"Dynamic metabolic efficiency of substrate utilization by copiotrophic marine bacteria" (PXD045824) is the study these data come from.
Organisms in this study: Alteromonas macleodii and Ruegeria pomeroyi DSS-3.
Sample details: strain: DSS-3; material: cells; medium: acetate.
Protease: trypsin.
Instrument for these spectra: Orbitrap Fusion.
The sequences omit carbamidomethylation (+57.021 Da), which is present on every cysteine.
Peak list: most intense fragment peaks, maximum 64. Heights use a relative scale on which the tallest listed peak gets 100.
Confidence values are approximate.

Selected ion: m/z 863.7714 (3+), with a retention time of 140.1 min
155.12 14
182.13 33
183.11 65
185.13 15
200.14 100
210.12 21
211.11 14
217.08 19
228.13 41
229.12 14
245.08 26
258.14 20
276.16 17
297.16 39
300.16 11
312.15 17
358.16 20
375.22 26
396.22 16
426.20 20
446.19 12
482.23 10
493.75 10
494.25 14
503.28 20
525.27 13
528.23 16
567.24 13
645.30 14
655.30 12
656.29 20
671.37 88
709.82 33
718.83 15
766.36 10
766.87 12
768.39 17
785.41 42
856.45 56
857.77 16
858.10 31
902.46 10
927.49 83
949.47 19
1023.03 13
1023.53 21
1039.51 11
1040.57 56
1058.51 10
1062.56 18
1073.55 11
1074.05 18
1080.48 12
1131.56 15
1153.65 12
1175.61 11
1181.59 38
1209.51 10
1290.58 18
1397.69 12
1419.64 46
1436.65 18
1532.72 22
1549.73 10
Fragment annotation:
- 200.14: a2
- 671.37: y6
- 927.49: y9
- 856.45: y8
- 1040.57: y10
- 785.41: y7
- 228.13: b2
- 297.16: int PAQ
- 1181.59: y23²⁺
- 858.10: prec-NH3³⁺
- 375.22: y3
- 1532.72: b15-NH3
- 210.12: b2-H2O
- 1023.53: y20²⁺ iso1
- 503.28: y4
- 656.29: b7-NH3
- 258.14: y2-H2O
- 426.20: b4-H2O
- 217.08: int TD
- 1436.65: b14
- 1290.58: b13-NH3
- 1074.05: y21²⁺ iso1
- 312.15: b3-NH3
- 276.16: y2
- 768.39: b8-H2O
- 857.77: prec-H2O³⁺
- 396.22: int PAQV
- 528.23: b5-NH3
- 185.13: int AI
- 211.11: b2-NH3
- 229.12: int VE
- 1023.03: y20²⁺
- 525.27: int PAQVE
- 655.30: b7-H2O
- 1153.65: y11
- 1073.55: y21²⁺
- 1039.51: b11-H2O
- 902.46: y17²⁺
- 1549.73: b15
Matches:
1. QVTDTGAIEAALDEIIAANPAQVEK with a sodium ion in place of a proton (+21.982 Da); the site is not settled	90%
From protein: Aspartyl/glutamyl-tRNA(Asn/Gln) amidotransferase subunit B (gatB, Q5LPK1)
Location: 441-465
Neutral mass: 2588.292 Da